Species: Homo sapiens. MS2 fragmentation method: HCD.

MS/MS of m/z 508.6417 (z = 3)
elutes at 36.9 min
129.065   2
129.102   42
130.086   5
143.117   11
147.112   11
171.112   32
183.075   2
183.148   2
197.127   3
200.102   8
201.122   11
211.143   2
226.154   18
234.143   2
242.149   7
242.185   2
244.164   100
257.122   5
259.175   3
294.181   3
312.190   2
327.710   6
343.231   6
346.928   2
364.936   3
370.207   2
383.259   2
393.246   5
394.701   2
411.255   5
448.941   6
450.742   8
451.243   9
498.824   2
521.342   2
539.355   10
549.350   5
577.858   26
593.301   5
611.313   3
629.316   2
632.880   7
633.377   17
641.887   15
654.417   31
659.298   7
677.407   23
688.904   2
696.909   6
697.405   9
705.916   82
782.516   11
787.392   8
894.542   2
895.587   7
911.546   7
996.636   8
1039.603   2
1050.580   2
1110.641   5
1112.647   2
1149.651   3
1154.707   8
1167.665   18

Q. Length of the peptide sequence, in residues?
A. It has 15 residues.

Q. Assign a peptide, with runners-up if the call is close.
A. LGAQGTTLKPLTVPK (99%)

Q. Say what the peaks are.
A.
int. GA 129.07
y1-H2O+ 129.10
y1-NH3+ 130.09
a2+ 143.12
y1+ 147.11
b2+ 171.11
int. PL-CO 183.15
int. VP 197.13
int. AQ 200.10
int. TV 201.12
int. PL 211.14
y2-H2O+ 226.15
b3+ 242.15
int. LK 242.19
y2+ 244.16
int. GAQ 257.12
int. PLT-H2O 294.18
int. PLT 312.19
y6++ 327.71
y3+ 343.23
b4+ 370.21
int. PLTV 411.26
y9++ 498.82
y5-H2O+ 539.36
y10++ 549.35
y11++ 577.86
b7-H2O+ 611.31
b7+ 629.32
y12-H2O++ 632.88
y12-NH3++ 633.38
y12++ 641.89
y6+ 654.42
y13++ 677.41
y14-H2O++ 696.91
y14-NH3++ 697.41
y14++ 705.92
y7+ 782.52
y8+ 895.59
y9+ 996.64
y11+ 1154.71

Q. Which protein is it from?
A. Ras association domain-containing protein 2 (RASSF2, P50749), residues 92 to 106.

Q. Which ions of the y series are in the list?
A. y1, y2, y3, y6, y7, y8, y9, y10, y11, y12, y13 and y14.